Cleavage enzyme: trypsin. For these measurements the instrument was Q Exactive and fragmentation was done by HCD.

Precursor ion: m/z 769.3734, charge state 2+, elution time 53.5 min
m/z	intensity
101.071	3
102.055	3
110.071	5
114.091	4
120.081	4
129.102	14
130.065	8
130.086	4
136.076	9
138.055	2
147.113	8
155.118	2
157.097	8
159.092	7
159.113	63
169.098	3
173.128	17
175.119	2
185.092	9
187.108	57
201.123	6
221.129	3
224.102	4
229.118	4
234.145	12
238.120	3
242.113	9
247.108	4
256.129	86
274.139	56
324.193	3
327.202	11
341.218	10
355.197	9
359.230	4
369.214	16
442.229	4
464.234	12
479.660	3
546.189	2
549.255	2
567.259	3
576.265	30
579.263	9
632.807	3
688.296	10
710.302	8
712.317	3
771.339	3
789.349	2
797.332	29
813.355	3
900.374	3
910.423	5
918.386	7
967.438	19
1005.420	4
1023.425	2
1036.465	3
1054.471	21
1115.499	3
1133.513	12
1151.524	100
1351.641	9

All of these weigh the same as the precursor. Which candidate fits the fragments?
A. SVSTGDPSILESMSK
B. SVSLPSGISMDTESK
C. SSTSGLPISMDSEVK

SVSLPSGISMDTESK, listed as B. Tally of matched b and y ions: 6 for A, 15 for B and 1 for C.

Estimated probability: 0.99
Assigned peaks: 147.113 y1, 234.145 y2, 464.234 y4, 579.263 y5, 710.302 y6, 797.332 y7, 910.423 y8, 967.438 y9, 1054.471 y10, 1151.524 y11, 576.265 y11^2, 632.807 y12^2, 1351.641 y13, 187.108 b2, 274.139 b3, 129.102 y1-18, 130.086 y1-17, 1036.465 y10-18, 1133.513 y11-18, 567.259 y11-18^2, 169.098 b2-18, 256.129 b3-18, 369.214 b4-18, 159.113 a2, 157.097 internal PS-28, 173.128 internal SL-28, 185.092 internal PS, 201.123 internal SL, 224.102 internal PSG-18, 242.113 internal PSG, 355.197 internal LPSG, 442.229 internal PSGIS, 102.055 imm E